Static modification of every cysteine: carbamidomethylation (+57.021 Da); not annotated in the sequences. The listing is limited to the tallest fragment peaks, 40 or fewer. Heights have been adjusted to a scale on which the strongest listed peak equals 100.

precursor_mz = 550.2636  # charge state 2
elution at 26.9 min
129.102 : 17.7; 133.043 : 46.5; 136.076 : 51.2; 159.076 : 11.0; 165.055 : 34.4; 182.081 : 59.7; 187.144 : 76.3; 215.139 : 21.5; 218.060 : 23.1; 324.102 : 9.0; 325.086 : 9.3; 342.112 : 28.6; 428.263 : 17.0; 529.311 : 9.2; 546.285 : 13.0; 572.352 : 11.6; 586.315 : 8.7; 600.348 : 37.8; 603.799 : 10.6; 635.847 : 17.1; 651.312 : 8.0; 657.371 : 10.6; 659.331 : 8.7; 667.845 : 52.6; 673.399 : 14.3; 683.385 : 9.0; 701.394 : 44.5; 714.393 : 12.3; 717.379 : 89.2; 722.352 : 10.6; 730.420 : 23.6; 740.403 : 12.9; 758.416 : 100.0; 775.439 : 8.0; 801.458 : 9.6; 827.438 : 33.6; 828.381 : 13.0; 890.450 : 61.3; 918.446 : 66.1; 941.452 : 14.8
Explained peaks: 182.081 is y1 +Y, 342.112 is y2 +C, 941.452 is y8, 159.076 is b2 +AS, 428.263 is b4 +IR, 529.311 is b5 +T, 600.348 is b6 +A, 701.394 is b7 +T, 758.416 is b8 +G, 918.446 is b9 +C, 324.102 is y2-H2O, 683.385 is b7-H2O, 740.403 is b8-H2O, 572.352 is a6, 673.399 is a7, 730.420 is a8, 890.450 is a9, 218.060 is internal GC, 133.043 is immonium C(cam), 136.076 is immonium Y
Candidate sequences:
1. ASIRTATGCY [near certain, 99%]
Modified residues: only the fixed ones
Calculated mass: 1098.5128 Da
Mass error: -0.1 ppm
Share of listed intensity explained: 58%
Cleavages seen: 7 of 9
Taxon: Homo sapiens
Order not shown by the fragments: A1-S2, I3-R4

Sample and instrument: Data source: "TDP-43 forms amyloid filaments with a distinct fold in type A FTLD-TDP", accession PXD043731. Source species: Homo sapiens. For digestion, chymotrypsin was used. The mass spectrometer used was Orbitrap Eclipse, with HCD as the fragmentation method.